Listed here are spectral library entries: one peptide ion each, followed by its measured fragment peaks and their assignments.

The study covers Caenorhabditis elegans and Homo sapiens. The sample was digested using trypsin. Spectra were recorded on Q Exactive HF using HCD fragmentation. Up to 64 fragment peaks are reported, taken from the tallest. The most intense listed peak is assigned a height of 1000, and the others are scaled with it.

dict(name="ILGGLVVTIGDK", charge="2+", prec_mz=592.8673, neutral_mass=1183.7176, mass=np.array([84.05, 84.08, 86.10, 87.06, 101.07, 102.06, 104.05, 110.07, 120.08, 129.10, 130.09, 136.08, 143.12, 147.11, 157.13, 169.13, 171.11, 173.13, 175.12, 183.15, 185.09, 185.16, 186.12, 187.11, 187.14, 199.18, 200.14, 201.12, 211.14, 213.09, 215.14, 217.14, 218.15, 227.10, 227.18, 228.13, 229.12, 232.14, 233.13, 243.10, 245.13, 258.15, 261.16, 300.16, 313.22, 319.16, 326.17, 327.20, 341.22, 355.07, 359.18, 432.25, 467.19, 478.27, 509.31, 523.33, 527.33, 533.29, 622.40, 632.36, 731.43, 823.40, 958.56, 1071.65]), h=np.array([41, 78, 1000, 25, 27, 50, 44, 70, 253, 132, 70, 167, 30, 133, 31, 129, 31, 31, 41, 65, 47, 33, 32, 27, 28, 458, 25, 80, 48, 61, 27, 105, 31, 39, 138, 97, 30, 31, 26, 27, 28, 33, 56, 25, 39, 70, 39, 78, 57, 34, 26, 60, 41, 58, 31, 31, 25, 108, 28, 80, 63, 25, 205, 38]), ion=["", "imm. K-NH3", "imm. L/I", "", "", "", "", "", "", "y(1)-H2O", "y(1)-NH3", "", "internal-LG-CO", "y(1)", "", "", "internal-LG", "internal-VT-CO", "", "", "", "", "", "", "internal-TI-CO", "a(2)", "", "internal-VT", "", "", "internal-TI", "", "", "", "b(2)", "internal-LGG", "", "", "", "", "", "", "", "", "a(4)", "y(3)", "", "internal-GGLV", "b(4)", "", "", "y(4)", "", "", "", "", "y(11)-H2O++", "y(5)", "", "y(6)", "y(7)", "", "y(10)", "y(11)"])
Match probability: 0.99

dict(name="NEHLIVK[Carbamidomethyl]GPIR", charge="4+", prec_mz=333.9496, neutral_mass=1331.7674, mass=np.array([102.00, 110.07, 113.11, 116.02, 116.07, 120.08, 123.12, 129.10, 130.09, 133.04, 136.08, 141.10, 144.01, 147.11, 157.13, 158.09, 169.10, 175.12, 176.09, 183.11, 185.13, 186.12, 189.10, 189.12, 199.18, 217.12, 221.10, 221.13, 235.09, 249.10, 251.64, 260.65, 262.10, 263.08, 268.17, 271.18, 272.17, 277.18, 280.11, 283.18, 288.20, 298.20, 304.10, 314.20, 322.11, 324.67, 329.09, 341.23, 347.10, 359.24, 363.73, 371.71, 385.26, 390.18, 417.19, 420.28, 425.25, 435.20, 440.26, 442.28, 460.18, 506.31, 627.39, 726.46]), h=np.array([62, 221, 86, 74, 54, 424, 54, 131, 74, 373, 133, 236, 82, 132, 72, 91, 177, 816, 78, 81, 52, 267, 63, 120, 115, 148, 60, 79, 79, 120, 115, 82, 62, 333, 145, 80, 58, 70, 511, 111, 445, 160, 119, 426, 307, 173, 95, 62, 164, 1000, 504, 59, 153, 80, 82, 61, 52, 207, 53, 879, 66, 434, 190, 67]), ion=["", "imm. H", "", "", "", "", "", "", "", "", "", "", "", "", "", "y(1)-NH3", "", "y(1)", "", "", "", "", "", "", "", "", "", "", "", "", "", "", "", "", "internal-GPI", "y(2)-NH3", "", "", "", "", "y(2)", "", "", "y(5)++", "", "", "", "", "", "", "y(6)++", "", "y(3)", "", "", "y(7)++", "y(4)-NH3", "", "", "y(4)", "", "", "y(5)", "y(6)"])
Match probability: 0.90

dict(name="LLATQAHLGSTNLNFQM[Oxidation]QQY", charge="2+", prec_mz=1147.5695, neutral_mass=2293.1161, mass=np.array([165.07, 175.12, 182.08, 195.08, 199.18, 204.09, 210.06, 212.10, 227.18, 228.14, 240.10, 247.11, 253.09, 257.12, 259.07, 276.10, 276.13, 292.13, 293.11, 310.14, 324.13, 333.19, 386.15, 387.13, 403.17, 404.16, 420.19, 421.17, 438.20, 509.24, 515.19, 559.28, 568.20, 585.23, 622.33, 658.18, 658.29, 674.30, 695.28, 707.42, 735.42, 791.42, 820.51, 823.39, 848.50, 863.45, 863.96, 905.52, 920.48, 992.54, 1086.83, 1134.52, 1207.64, 1266.64, 1320.73, 1416.76, 1417.74, 1434.76, 1553.81, 1581.84, 1615.80, 1617.67, 1709.88, 1792.94]), h=np.array([232, 198, 347, 228, 419, 391, 429, 281, 399, 198, 424, 242, 327, 274, 512, 1000, 290, 717, 710, 423, 221, 166, 206, 372, 217, 932, 731, 468, 169, 165, 175, 434, 261, 387, 201, 203, 298, 164, 219, 307, 688, 270, 180, 168, 752, 284, 438, 384, 177, 277, 164, 189, 689, 258, 666, 180, 229, 806, 305, 659, 187, 192, 690, 180]), ion=["", "", "y(1)", "", "a(2)", "", "", "", "b(2)", "internal-NL", "", "", "", "internal-QQ", "", "internal-QM[Oxidation]", "internal-FQ", "y(2)-H2O", "y(2)-NH3", "y(2)", "", "", "", "", "", "internal-QM[Oxidation]Q", "y(3)-H2O", "y(3)-NH3", "y(3)", "", "", "", "y(4)-NH3", "y(4)", "", "", "", "", "", "", "b(7)", "b(15)++", "", "", "b(8)", "", "", "b(9)", "", "b(10)", "", "", "b(12)", "", "b(13)", "b(14)-H2O", "b(14)-NH3", "b(14)", "", "b(15)", "", "", "b(16)", "b(17)-CH4SO"])
Match probability: 0.99

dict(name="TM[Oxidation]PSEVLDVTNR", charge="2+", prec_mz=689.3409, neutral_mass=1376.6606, mass=np.array([101.07, 102.06, 110.07, 112.05, 115.09, 120.08, 129.10, 130.09, 136.06, 136.08, 141.07, 141.10, 143.12, 147.11, 150.06, 151.06, 152.06, 155.08, 157.10, 158.09, 159.08, 167.09, 168.07, 169.10, 169.13, 171.11, 171.15, 173.09, 173.13, 175.09, 175.12, 183.11, 185.09, 185.17, 186.12, 187.07, 187.14, 188.04, 197.13, 201.12, 204.13, 213.16, 214.05, 215.14, 228.13, 232.14, 240.13, 244.17, 249.09, 258.15, 314.14, 390.21, 413.20, 489.29, 641.31, 645.38, 717.38, 789.35, 816.46, 833.40, 893.48, 945.49, 1032.53, 1129.59]), h=np.array([212, 229, 384, 92, 92, 544, 622, 292, 141, 461, 91, 95, 120, 517, 426, 253, 98, 124, 340, 116, 108, 128, 142, 142, 93, 101, 129, 149, 165, 115, 464, 112, 261, 170, 106, 94, 149, 89, 150, 207, 100, 164, 618, 247, 195, 193, 105, 201, 394, 149, 118, 98, 94, 260, 88, 95, 162, 97, 199, 216, 116, 153, 172, 1000]), ion=["", "imm. E", "", "", "", "", "", "", "", "", "", "", "", "", "", "", "", "", "", "y(1)-NH3", "", "", "", "", "", "", "", "", "", "", "y(1)", "", "b(2)-CH4SO", "", "", "", "", "", "", "", "", "", "", "", "", "", "", "", "b(2)", "", "internal-PSE", "y(3)", "internal-PSEV", "y(4)", "internal-PSEVLD", "", "y(6)", "", "y(7)", "", "", "y(8)", "y(9)", "y(10)"])
Match probability: 0.99

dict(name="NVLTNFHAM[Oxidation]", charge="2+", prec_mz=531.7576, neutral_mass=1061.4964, mass=np.array([82.28, 84.05, 84.08, 86.10, 87.06, 88.04, 101.07, 108.64, 110.07, 127.09, 129.07, 129.10, 130.09, 136.08, 141.10, 147.11, 151.61, 166.05, 168.11, 169.10, 169.13, 173.09, 175.12, 185.17, 186.12, 187.14, 197.13, 209.10, 210.05, 210.07, 214.12, 216.10, 237.09, 285.14, 310.15, 311.17, 327.20, 329.18, 348.74, 356.17, 363.17, 374.15, 399.18, 448.26, 472.23, 476.25, 479.73, 500.22, 521.22, 567.31, 568.29, 571.26, 585.31, 613.31, 635.26, 656.35, 672.31, 684.35, 718.30, 736.31, 767.39, 785.39, 849.40, 958.44]), h=np.array([11, 14, 12, 163, 35, 87, 15, 11, 112, 93, 14, 17, 14, 14, 132, 29, 11, 22, 12, 187, 13, 15, 16, 21, 1000, 19, 20, 71, 31, 14, 236, 29, 30, 45, 62, 20, 39, 17, 15, 18, 14, 158, 30, 16, 32, 16, 13, 46, 43, 14, 14, 57, 49, 71, 33, 22, 36, 42, 20, 82, 16, 52, 69, 16]), ion=["", "", "", "imm. L/I", "a(1)", "", "", "", "imm. H", "", "", "", "", "", "", "", "", "y(1)", "", "", "", "y(2)-CH4SO", "", "", "a(2)", "", "", "internal-HA", "", "", "b(2)", "internal-TN", "y(2)", "internal-FH", "y(3)-CH4SO", "internal-LTN-H2O", "b(3)", "internal-LTN", "", "internal-FHA", "internal-TNF", "y(3)", "internal-NFH", "", "", "internal-LTNF", "", "internal-TNFH", "y(4)", "", "", "y(5)-CH4SO", "", "", "y(5)", "", "y(6)-CH4SO", "", "y(6)-H2O", "y(6)", "", "y(7)-CH4SO", "y(7)", ""])
Match probability: 0.98